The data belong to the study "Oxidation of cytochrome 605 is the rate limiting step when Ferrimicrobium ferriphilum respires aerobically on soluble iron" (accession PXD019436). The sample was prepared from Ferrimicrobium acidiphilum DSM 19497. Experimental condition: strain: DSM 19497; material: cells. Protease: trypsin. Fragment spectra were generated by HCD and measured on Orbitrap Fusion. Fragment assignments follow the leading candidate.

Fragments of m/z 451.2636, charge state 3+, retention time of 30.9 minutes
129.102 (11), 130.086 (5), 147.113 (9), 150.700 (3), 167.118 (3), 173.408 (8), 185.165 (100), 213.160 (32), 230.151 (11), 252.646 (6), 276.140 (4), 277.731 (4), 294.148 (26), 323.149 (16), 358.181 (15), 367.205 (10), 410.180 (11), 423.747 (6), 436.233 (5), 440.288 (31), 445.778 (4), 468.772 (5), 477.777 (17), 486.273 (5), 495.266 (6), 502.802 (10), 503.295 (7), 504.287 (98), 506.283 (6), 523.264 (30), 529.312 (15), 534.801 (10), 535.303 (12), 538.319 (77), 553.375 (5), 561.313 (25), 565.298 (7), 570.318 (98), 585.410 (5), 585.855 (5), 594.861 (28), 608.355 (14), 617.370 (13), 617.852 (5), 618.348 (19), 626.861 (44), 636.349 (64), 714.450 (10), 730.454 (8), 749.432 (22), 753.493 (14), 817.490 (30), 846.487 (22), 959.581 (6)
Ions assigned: 147.113: y1; 294.148: y2; 504.287: y4; 252.646: y4^2; 617.370: y5; 730.454: y6; 817.490: y7; 477.777: y8^2; 506.283: y9^2; 534.801: y10^2; 570.318: y11^2; 626.861: y12^2; 213.160: b2; 535.303: b6; 129.102: y1-H2O; 130.086: y1-NH3; 230.151: y2-CH4SO; 276.140: y2-H2O; 440.288: y4-CH4SO; 486.273: y4-H2O; 553.375: y5-CH4SO; 753.493: y7-CH4SO; 445.778: y8-CH4SO^2; 468.772: y8-H2O^2; 502.802: y10-CH4SO^2; 538.319: y11-CH4SO^2; 561.313: y11-H2O^2; 594.861: y12-CH4SO^2; 617.852: y12-H2O^2; 618.348: y12-NH3^2; 185.165: a2; 323.149: internal-AGGH; 358.181: internal-PLM(ox)
Candidate: VLAGGHSLIPLM(ox)K (99%)
Calculated mass: 1350.7693 Da
Precursor error: -0.3 ppm
Intensity explained: 75%
Backbone bonds with an ion: 11 of 12
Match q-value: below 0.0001
Species: Ferrimicrobium acidiphilum
Stretches of unproven order: P10-L11